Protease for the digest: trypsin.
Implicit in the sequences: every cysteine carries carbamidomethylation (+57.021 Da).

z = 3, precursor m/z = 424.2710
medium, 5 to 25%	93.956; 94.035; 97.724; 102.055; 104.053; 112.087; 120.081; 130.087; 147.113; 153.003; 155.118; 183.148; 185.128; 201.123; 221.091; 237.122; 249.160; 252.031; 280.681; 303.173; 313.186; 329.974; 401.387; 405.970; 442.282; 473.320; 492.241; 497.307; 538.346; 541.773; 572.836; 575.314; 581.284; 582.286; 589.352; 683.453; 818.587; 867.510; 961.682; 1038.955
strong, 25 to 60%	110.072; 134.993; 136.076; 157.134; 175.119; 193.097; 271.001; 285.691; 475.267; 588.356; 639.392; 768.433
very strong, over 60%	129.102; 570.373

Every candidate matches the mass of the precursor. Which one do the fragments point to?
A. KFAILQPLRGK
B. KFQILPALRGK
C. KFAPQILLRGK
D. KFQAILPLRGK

Select D (KFQAILPLRGK).

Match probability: 0.99
Peak annotations:
- 570.373: y5
- 129.102: y1-H2O
- 588.356: b5
- 475.267: b4
- 285.691: y5 2+
- 120.081: imm F
- 683.453: y6
- 473.320: y4
- 147.113: y1
- 313.186: int QAI
- 112.087: imm R-NH3
- 130.087: y1-NH3
Probable second peptide in the scan: ALGYVETLLHR [z=3] - y1 175.119, b2 185.128, y4 538.346, y5 639.392, y6 768.433, y7 867.510